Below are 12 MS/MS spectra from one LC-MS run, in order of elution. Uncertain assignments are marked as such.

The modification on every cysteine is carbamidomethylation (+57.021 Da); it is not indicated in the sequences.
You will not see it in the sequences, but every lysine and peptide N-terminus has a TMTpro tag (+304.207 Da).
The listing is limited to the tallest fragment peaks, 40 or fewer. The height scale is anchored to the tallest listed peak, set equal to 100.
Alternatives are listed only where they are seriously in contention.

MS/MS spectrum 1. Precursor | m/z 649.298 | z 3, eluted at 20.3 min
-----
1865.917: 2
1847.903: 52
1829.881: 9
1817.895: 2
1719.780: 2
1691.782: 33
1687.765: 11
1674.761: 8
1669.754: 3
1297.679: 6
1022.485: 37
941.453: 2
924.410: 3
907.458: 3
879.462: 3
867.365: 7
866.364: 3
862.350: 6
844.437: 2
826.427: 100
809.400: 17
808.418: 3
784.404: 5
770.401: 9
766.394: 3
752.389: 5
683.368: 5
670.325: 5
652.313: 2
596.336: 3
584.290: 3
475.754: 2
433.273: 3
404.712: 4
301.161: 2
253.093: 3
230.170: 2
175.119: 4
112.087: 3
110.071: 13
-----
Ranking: {"GAYSSHDPQGSRGS(+79.97)R": "65%", "GAYSSHDPQGS(+79.97)RGSR": "35%"}
Localization is not certain.
Organism: Rattus norvegicus
Fragment assignments (top candidate):
-----
1865.917: 2 n/a
1847.903: 52 n/a
1829.881: 9 n/a
1817.895: 2 n/a
1719.780: 2 n/a
1691.782: 33 n/a
1687.765: 11 n/a
1674.761: 8 n/a
1669.754: 3 n/a
1297.679: 6 n/a
1022.485: 37 b7
941.453: 2 y9-H3PO4
924.410: 3 y8
907.458: 3 b6
879.462: 3 a6
867.365: 7 n/a
866.364: 3 n/a
862.350: 6 n/a
844.437: 2 n/a
826.427: 100 y8-H3PO4
809.400: 17 n/a
808.418: 3 n/a
784.404: 5 n/a
770.401: 9 b5
766.394: 3 n/a
752.389: 5 b5-H2O
683.368: 5 b4
670.325: 5 n/a
652.313: 2 n/a
596.336: 3 b3
584.290: 3 n/a
475.754: 2 n/a
433.273: 3 b2
404.712: 4 n/a
301.161: 2 y3-H3PO4
253.093: 3 internal HD
230.170: 2 n/a
175.119: 4 y1
112.087: 3 imm R-NH3
110.071: 13 imm H
-----

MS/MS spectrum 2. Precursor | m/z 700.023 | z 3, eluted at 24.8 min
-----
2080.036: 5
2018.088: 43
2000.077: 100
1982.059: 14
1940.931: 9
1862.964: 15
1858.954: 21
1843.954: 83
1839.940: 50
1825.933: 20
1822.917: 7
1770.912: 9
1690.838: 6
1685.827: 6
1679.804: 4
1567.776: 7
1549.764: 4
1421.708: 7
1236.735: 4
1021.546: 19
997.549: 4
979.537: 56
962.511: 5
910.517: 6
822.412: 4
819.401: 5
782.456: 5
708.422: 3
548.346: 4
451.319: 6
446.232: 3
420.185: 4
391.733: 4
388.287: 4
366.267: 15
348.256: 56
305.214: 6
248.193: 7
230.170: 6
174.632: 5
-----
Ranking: {"SRPHQS(+79.97)PSEEQK": "95%"}
Calculated monoisotopic mass: 2097.0501 Da | Share of listed intensity explained: 19% | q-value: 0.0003 | Organism: Rattus norvegicus
Fragment assignments:
-----
2080.036: 5 n/a
2018.088: 43 n/a
2000.077: 100 n/a
1982.059: 14 n/a
1940.931: 9 n/a
1862.964: 15 n/a
1858.954: 21 n/a
1843.954: 83 n/a
1839.940: 50 n/a
1825.933: 20 n/a
1822.917: 7 n/a
1770.912: 9 n/a
1690.838: 6 n/a
1685.827: 6 n/a
1679.804: 4 n/a
1567.776: 7 n/a
1549.764: 4 b11-H3PO4
1421.708: 7 b10-H3PO4
1236.735: 4 n/a
1021.546: 19 y6
997.549: 4 n/a
979.537: 56 b6-H3PO4
962.511: 5 n/a
910.517: 6 b5
822.412: 4 n/a
819.401: 5 n/a
782.456: 5 b4
708.422: 3 y3
548.346: 4 b2
451.319: 6 y1
446.232: 3 n/a
420.185: 4 n/a
391.733: 4 b4^2
388.287: 4 n/a
366.267: 15 n/a
348.256: 56 n/a
305.214: 6 tag ion
248.193: 7 n/a
230.170: 6 n/a
174.632: 5 n/a
-----

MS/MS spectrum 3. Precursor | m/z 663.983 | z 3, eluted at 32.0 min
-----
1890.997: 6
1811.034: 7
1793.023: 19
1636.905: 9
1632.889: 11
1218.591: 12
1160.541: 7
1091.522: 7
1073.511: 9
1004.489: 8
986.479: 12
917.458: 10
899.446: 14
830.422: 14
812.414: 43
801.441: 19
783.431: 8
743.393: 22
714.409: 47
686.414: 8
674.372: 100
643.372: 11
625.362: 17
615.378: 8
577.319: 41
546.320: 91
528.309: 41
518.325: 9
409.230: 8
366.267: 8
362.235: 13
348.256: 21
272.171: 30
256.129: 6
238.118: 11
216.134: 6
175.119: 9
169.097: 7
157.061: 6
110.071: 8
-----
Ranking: {"GPSPASSSSSS(+79.97)PPAHPR": "98%"}
Calculated monoisotopic mass: 1988.9278 Da | Share of listed intensity explained: 76% | Organism: Rattus norvegicus
Fragment assignments:
-----
1890.997: 6 n/a
1811.034: 7 n/a
1793.023: 19 n/a
1636.905: 9 n/a
1632.889: 11 n/a
1218.591: 12 b11-H3PO4
1160.541: 7 n/a
1091.522: 7 y11-H3PO4
1073.511: 9 n/a
1004.489: 8 y10-H3PO4
986.479: 12 n/a
917.458: 10 y9-H3PO4
899.446: 14 n/a
830.422: 14 y8-H3PO4
812.414: 43 n/a
801.441: 19 b6
783.431: 8 b6-H2O
743.393: 22 y7-H3PO4
714.409: 47 b5
686.414: 8 a5
674.372: 100 y6
643.372: 11 b4
625.362: 17 b4-H2O
615.378: 8 a4
577.319: 41 y5
546.320: 91 b3
528.309: 41 b3-H2O
518.325: 9 a3
409.230: 8 y3
366.267: 8 n/a
362.235: 13 b1
348.256: 21 n/a
272.171: 30 y2
256.129: 6 internal SPA
238.118: 11 internal SPA-H2O
216.134: 6 n/a
175.119: 9 y1
169.097: 7 internal PA
157.061: 6 n/a
110.071: 8 imm H
-----

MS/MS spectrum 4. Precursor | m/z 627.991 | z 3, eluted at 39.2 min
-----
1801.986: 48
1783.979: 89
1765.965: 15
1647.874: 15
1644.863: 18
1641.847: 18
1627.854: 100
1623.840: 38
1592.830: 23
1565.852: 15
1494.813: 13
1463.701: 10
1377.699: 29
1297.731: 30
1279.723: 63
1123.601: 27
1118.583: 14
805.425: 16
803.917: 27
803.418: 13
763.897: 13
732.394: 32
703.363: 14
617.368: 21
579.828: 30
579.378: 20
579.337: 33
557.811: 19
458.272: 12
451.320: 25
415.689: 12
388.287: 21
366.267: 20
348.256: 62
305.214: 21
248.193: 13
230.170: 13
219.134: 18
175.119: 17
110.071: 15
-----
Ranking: {"RSS(+79.97)DKDSQATV": "50%", "RS(+79.97)SDKDSQATV": "50%"}
Localization is not certain.
Organism: Rattus norvegicus
Fragment assignments (top candidate):
-----
1801.986: 48 n/a
1783.979: 89 n/a
1765.965: 15 n/a
1647.874: 15 n/a
1644.863: 18 n/a
1641.847: 18 n/a
1627.854: 100 n/a
1623.840: 38 n/a
1592.830: 23 n/a
1565.852: 15 b9-H3PO4
1494.813: 13 b8-H3PO4
1463.701: 10 n/a
1377.699: 29 b6
1297.731: 30 n/a
1279.723: 63 b6-H3PO4
1123.601: 27 n/a
1118.583: 14 n/a
805.425: 16 n/a
803.917: 27 n/a
803.418: 13 n/a
763.897: 13 n/a
732.394: 32 b4-H3PO4
703.363: 14 n/a
617.368: 21 b3-H3PO4
579.828: 30 n/a
579.378: 20 n/a
579.337: 33 n/a
557.811: 19 n/a
458.272: 12 n/a
451.320: 25 n/a
415.689: 12 b4^2
388.287: 21 n/a
366.267: 20 n/a
348.256: 62 n/a
305.214: 21 tag ion
248.193: 13 n/a
230.170: 13 n/a
219.134: 18 y2
175.119: 17 n/a
110.071: 15 n/a
-----

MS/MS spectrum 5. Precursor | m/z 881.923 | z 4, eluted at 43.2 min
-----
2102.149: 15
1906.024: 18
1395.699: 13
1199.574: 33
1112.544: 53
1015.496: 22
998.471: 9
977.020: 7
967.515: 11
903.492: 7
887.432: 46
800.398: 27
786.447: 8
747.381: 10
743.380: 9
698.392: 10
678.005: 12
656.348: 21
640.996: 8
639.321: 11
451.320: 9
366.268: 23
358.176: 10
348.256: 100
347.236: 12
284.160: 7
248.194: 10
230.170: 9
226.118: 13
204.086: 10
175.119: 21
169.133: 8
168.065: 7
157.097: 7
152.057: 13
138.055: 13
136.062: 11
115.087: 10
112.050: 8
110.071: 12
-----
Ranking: {"SRS(+79.97)PSQQRLS(+79.97)PQGQQPVSPQSGSPQQQR": "40%", "S(+79.97)RSPSQQRLS(+79.97)PQGQQPVSPQSGSPQQQR": "30%", "SRS(+79.97)PS(+79.97)QQRLSPQGQQPVSPQSGSPQQQR": "10%", "S(+79.97)RSPS(+79.97)QQRLSPQGQQPVSPQSGSPQQQR": "5%", "anything else": "15%"}
Localization is not certain.
Fragment assignments (top candidate):
-----
2102.149: 15 n/a
1906.024: 18 n/a
1395.699: 13 y13
1199.574: 33 y11
1112.544: 53 y10
1015.496: 22 y9
998.471: 9 y9-NH3
977.020: 7 n/a
967.515: 11 n/a
903.492: 7 n/a
887.432: 46 y8
800.398: 27 y7
786.447: 8 n/a
747.381: 10 b10-H3PO4^2
743.380: 9 y6
698.392: 10 n/a
678.005: 12 n/a
656.348: 21 y5
640.996: 8 n/a
639.321: 11 y5-NH3
451.320: 9 n/a
366.268: 23 n/a
358.176: 10 b3^2
348.256: 100 n/a
347.236: 12 n/a
284.160: 7 internal PVS
248.194: 10 n/a
230.170: 9 n/a
226.118: 13 internal PQ
204.086: 10 n/a
175.119: 21 y1
169.133: 8 n/a
168.065: 7 n/a
157.097: 7 n/a
152.057: 13 n/a
138.055: 13 n/a
136.062: 11 n/a
115.087: 10 n/a
112.050: 8 n/a
110.071: 12 n/a
-----

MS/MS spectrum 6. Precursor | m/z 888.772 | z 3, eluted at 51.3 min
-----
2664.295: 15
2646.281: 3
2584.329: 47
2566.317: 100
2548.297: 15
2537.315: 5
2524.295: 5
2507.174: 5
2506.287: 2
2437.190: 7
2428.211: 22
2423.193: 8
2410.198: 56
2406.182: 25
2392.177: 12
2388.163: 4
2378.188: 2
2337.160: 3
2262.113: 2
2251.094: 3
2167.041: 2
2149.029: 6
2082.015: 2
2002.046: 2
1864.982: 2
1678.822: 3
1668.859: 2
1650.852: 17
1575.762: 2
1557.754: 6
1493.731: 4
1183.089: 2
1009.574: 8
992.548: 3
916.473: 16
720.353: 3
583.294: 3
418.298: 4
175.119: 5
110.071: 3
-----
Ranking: {"LSYAGGRPPSYAGS(+79.97)PVHHAAER": "85%", "LSYAGGRPPS(+79.97)YAGSPVHHAAER": "5%"}
Localization is not certain.
Calculated monoisotopic mass: 2663.2930 Da | Share of listed intensity explained: 21% | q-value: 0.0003
Fragment assignments (top candidate):
-----
2664.295: 15 precursor
2646.281: 3 n/a
2584.329: 47 n/a
2566.317: 100 n/a
2548.297: 15 n/a
2537.315: 5 n/a
2524.295: 5 n/a
2507.174: 5 n/a
2506.287: 2 n/a
2437.190: 7 n/a
2428.211: 22 n/a
2423.193: 8 n/a
2410.198: 56 n/a
2406.182: 25 n/a
2392.177: 12 n/a
2388.163: 4 n/a
2378.188: 2 n/a
2337.160: 3 n/a
2262.113: 2 n/a
2251.094: 3 n/a
2167.041: 2 n/a
2149.029: 6 y21-H3PO4
2082.015: 2 b17
2002.046: 2 n/a
1864.982: 2 n/a
1678.822: 3 n/a
1668.859: 2 n/a
1650.852: 17 b14-H3PO4
1575.762: 2 n/a
1557.754: 6 y15-H3PO4
1493.731: 4 n/a
1183.089: 2 n/a
1009.574: 8 b7
992.548: 3 b7-NH3
916.473: 16 y8
720.353: 3 y6
583.294: 3 y5
418.298: 4 b1
175.119: 5 y1
110.071: 3 imm H
-----

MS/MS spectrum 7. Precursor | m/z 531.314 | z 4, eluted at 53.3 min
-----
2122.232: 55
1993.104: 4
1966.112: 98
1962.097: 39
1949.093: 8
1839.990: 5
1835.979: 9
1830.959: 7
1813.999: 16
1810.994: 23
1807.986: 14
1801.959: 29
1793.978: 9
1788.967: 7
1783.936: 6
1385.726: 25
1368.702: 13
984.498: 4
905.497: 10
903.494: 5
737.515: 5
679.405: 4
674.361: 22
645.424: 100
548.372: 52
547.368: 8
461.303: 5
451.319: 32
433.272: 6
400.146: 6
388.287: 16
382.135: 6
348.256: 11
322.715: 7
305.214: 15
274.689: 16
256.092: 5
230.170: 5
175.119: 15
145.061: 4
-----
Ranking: {"KPSSLGNRPSAPFR": "90%"}
Calculated monoisotopic mass: 2121.2304 Da | Share of listed intensity explained: 22% | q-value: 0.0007
Fragment assignments:
-----
2122.232: 55 precursor
1993.104: 4 n/a
1966.112: 98 n/a
1962.097: 39 n/a
1949.093: 8 n/a
1839.990: 5 n/a
1835.979: 9 n/a
1830.959: 7 n/a
1813.999: 16 n/a
1810.994: 23 n/a
1807.986: 14 n/a
1801.959: 29 n/a
1793.978: 9 n/a
1788.967: 7 n/a
1783.936: 6 n/a
1385.726: 25 y13
1368.702: 13 y13-NH3
984.498: 4 y9-NH3
905.497: 10 n/a
903.494: 5 n/a
737.515: 5 b1
679.405: 4 n/a
674.361: 22 y6
645.424: 100 n/a
548.372: 52 n/a
547.368: 8 n/a
461.303: 5 b3^2
451.319: 32 n/a
433.272: 6 n/a
400.146: 6 n/a
388.287: 16 n/a
382.135: 6 n/a
348.256: 11 n/a
322.715: 7 n/a
305.214: 15 tag ion
274.689: 16 n/a
256.092: 5 n/a
230.170: 5 n/a
175.119: 15 y1
145.061: 4 n/a
-----

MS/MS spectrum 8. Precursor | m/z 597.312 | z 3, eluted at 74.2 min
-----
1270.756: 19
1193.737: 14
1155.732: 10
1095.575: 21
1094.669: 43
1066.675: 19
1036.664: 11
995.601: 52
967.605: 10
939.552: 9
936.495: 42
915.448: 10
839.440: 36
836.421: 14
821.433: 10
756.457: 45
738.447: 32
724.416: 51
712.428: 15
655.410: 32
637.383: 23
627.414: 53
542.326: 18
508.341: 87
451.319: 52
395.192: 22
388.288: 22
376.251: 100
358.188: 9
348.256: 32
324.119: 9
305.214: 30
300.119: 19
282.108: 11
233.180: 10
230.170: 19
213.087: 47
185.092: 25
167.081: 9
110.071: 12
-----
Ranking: {"APS(+79.97)LTPDSEGK": "98%"}
Calculated monoisotopic mass: 1788.9156 Da | Share of listed intensity explained: 61% | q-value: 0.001
Fragment assignments:
-----
1270.756: 19 n/a
1193.737: 14 n/a
1155.732: 10 n/a
1095.575: 21 n/a
1094.669: 43 n/a
1066.675: 19 n/a
1036.664: 11 n/a
995.601: 52 n/a
967.605: 10 n/a
939.552: 9 n/a
936.495: 42 y6
915.448: 10 n/a
839.440: 36 y5
836.421: 14 b5-H2O
821.433: 10 y5-H2O
756.457: 45 b5-H3PO4
738.447: 32 n/a
724.416: 51 y4
712.428: 15 n/a
655.410: 32 b4-H3PO4
637.383: 23 y3
627.414: 53 n/a
542.326: 18 b3-H3PO4
508.341: 87 y2
451.319: 52 y1
395.192: 22 n/a
388.288: 22 n/a
376.251: 100 b1
358.188: 9 n/a
348.256: 32 a1
324.119: 9 n/a
305.214: 30 tag ion
300.119: 19 internal PDS
282.108: 11 internal PDS-H2O
233.180: 10 n/a
230.170: 19 n/a
213.087: 47 internal PD
185.092: 25 internal PD-CO
167.081: 9 n/a
110.071: 12 n/a
-----

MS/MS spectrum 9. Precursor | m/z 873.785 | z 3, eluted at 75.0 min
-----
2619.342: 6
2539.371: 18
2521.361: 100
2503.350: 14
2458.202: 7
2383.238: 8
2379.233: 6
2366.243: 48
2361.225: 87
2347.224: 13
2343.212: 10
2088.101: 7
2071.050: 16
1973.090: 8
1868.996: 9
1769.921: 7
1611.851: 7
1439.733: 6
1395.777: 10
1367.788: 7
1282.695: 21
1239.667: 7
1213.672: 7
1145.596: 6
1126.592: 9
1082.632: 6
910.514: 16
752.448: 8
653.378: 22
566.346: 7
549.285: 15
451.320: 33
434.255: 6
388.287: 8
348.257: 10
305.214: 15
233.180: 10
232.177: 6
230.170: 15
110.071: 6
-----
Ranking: {"EDTKMS(+79.97)ISEGTVSDK": "98%"}
Calculated monoisotopic mass: 2618.3332 Da | Share of listed intensity explained: 40% | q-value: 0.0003 | Organism: Rattus norvegicus
Fragment assignments:
-----
2619.342: 6 precursor
2539.371: 18 n/a
2521.361: 100 n/a
2503.350: 14 n/a
2458.202: 7 n/a
2383.238: 8 n/a
2379.233: 6 n/a
2366.243: 48 n/a
2361.225: 87 n/a
2347.224: 13 n/a
2343.212: 10 n/a
2088.101: 7 y14-H3PO4
2071.050: 16 y13
1973.090: 8 y13-H3PO4
1868.996: 9 b12-H3PO4
1769.921: 7 b11-H3PO4
1611.851: 7 b9-H3PO4
1439.733: 6 y11-H3PO4
1395.777: 10 b7-H3PO4
1367.788: 7 n/a
1282.695: 21 b6-H3PO4
1239.667: 7 y9
1213.672: 7 b5
1145.596: 6 n/a
1126.592: 9 y8
1082.632: 6 b4
910.514: 16 y6
752.448: 8 y4
653.378: 22 y3
566.346: 7 y2
549.285: 15 b2
451.320: 33 y1
434.255: 6 b1
388.287: 8 n/a
348.257: 10 n/a
305.214: 15 tag ion
233.180: 10 n/a
232.177: 6 n/a
230.170: 15 n/a
110.071: 6 n/a
-----

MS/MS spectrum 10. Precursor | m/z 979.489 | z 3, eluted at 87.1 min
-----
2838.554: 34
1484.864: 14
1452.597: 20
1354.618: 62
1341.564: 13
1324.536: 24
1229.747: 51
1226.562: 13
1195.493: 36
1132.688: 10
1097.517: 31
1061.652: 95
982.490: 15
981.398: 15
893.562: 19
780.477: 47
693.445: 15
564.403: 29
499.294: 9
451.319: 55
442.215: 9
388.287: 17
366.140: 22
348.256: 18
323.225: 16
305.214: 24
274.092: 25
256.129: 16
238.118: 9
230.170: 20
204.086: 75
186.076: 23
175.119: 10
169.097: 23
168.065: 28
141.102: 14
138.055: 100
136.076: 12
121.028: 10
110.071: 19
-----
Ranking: {"GHS(+79.97)EEGVDEQPGTPAPALSELK": "99%"}
Calculated monoisotopic mass: 2935.4461 Da | Share of listed intensity explained: 62% | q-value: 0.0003
Fragment assignments:
-----
2838.554: 34 n/a
1484.864: 14 y12
1452.597: 20 b10
1354.618: 62 b10-H3PO4
1341.564: 13 n/a
1324.536: 24 b9
1229.747: 51 y9
1226.562: 13 b9-H3PO4
1195.493: 36 b8
1132.688: 10 y8
1097.517: 31 b8-H3PO4
1061.652: 95 y7
982.490: 15 b7-H3PO4
981.398: 15 b6
893.562: 19 y5
780.477: 47 y4
693.445: 15 y3
564.403: 29 y2
499.294: 9 b2
451.319: 55 y1
442.215: 9 b6-H3PO4^2
388.287: 17 n/a
366.140: 22 n/a
348.256: 18 n/a
323.225: 16 n/a
305.214: 24 tag ion
274.092: 25 n/a
256.129: 16 internal PGT
238.118: 9 internal PGT-H2O
230.170: 20 n/a
204.086: 75 n/a
186.076: 23 n/a
175.119: 10 n/a
169.097: 23 internal PA
168.065: 28 n/a
141.102: 14 internal PA-CO
138.055: 100 n/a
136.076: 12 n/a
121.028: 10 n/a
110.071: 19 imm H
-----

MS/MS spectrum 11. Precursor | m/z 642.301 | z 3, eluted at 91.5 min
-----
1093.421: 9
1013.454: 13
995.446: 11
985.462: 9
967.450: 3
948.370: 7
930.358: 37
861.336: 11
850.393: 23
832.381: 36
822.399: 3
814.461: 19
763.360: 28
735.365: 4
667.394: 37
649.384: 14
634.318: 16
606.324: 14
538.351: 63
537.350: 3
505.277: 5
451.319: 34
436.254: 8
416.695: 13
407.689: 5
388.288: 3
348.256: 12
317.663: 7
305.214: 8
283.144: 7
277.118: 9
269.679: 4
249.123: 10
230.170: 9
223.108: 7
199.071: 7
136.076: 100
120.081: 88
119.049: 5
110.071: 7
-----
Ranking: {"MS(+79.97)EESYFESK": "99%"}
Calculated monoisotopic mass: 1923.8822 Da | Share of listed intensity explained: 77% | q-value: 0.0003 | Organism: Rattus norvegicus
Fragment assignments:
-----
1093.421: 9 b6-H2O
1013.454: 13 b6-H3PO4
995.446: 11 n/a
985.462: 9 n/a
967.450: 3 n/a
948.370: 7 b5
930.358: 37 b5-H2O
861.336: 11 b4
850.393: 23 b5-H3PO4
832.381: 36 n/a
822.399: 3 n/a
814.461: 19 y4
763.360: 28 b4-H3PO4
735.365: 4 n/a
667.394: 37 y3
649.384: 14 y3-H2O
634.318: 16 b3-H3PO4
606.324: 14 n/a
538.351: 63 y2
537.350: 3 n/a
505.277: 5 b2-H3PO4
451.319: 34 y1
436.254: 8 b1
416.695: 13 n/a
407.689: 5 n/a
388.288: 3 n/a
348.256: 12 n/a
317.663: 7 n/a
305.214: 8 tag ion
283.144: 7 n/a
277.118: 9 internal FE
269.679: 4 y2^2
249.123: 10 internal FE-CO
230.170: 9 n/a
223.108: 7 n/a
199.071: 7 n/a
136.076: 100 imm Y
120.081: 88 imm F
119.049: 5 n/a
110.071: 7 n/a
-----

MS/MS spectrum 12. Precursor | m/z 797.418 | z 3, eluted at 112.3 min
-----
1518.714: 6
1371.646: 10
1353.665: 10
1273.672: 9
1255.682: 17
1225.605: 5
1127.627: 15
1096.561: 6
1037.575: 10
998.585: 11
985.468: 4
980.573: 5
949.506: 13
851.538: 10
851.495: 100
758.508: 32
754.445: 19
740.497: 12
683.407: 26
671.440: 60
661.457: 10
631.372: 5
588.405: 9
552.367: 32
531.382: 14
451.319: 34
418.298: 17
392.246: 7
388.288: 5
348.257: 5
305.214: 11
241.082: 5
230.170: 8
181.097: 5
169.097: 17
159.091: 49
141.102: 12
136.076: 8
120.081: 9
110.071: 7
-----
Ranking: {"LLGT(+79.97)PTEEQWPAMTK": "98%"}
Calculated monoisotopic mass: 2389.2250 Da | Share of listed intensity explained: 75% | Organism: Rattus norvegicus
Fragment assignments:
-----
1518.714: 6 n/a
1371.646: 10 n/a
1353.665: 10 b9
1273.672: 9 n/a
1255.682: 17 b9-H3PO4
1225.605: 5 b8
1127.627: 15 b8-H3PO4
1096.561: 6 b7
1037.575: 10 y6
998.585: 11 b7-H3PO4
985.468: 4 n/a
980.573: 5 n/a
949.506: 13 b6-H2O
851.538: 10 n/a
851.495: 100 y5
758.508: 32 n/a
754.445: 19 y4
740.497: 12 n/a
683.407: 26 y3
671.440: 60 b4-H3PO4
661.457: 10 n/a
631.372: 5 n/a
588.405: 9 b3
552.367: 32 y2
531.382: 14 b2
451.319: 34 y1
418.298: 17 b1
392.246: 7 n/a
388.288: 5 n/a
348.257: 5 n/a
305.214: 11 tag ion
241.082: 5 n/a
230.170: 8 n/a
181.097: 5 n/a
169.097: 17 internal PA
159.091: 49 imm W
141.102: 12 internal PA-CO
136.076: 8 n/a
120.081: 9 n/a
110.071: 7 n/a
-----

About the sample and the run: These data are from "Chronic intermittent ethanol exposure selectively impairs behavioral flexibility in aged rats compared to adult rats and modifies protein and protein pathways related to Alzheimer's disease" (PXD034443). The sample analysed here came from Rattus norvegicus. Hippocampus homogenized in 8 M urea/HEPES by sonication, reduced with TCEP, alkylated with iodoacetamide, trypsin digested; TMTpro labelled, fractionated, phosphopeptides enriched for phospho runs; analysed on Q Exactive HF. Enzyme used for proteolysis: trypsin. Acquisition was done on Q Exactive HF.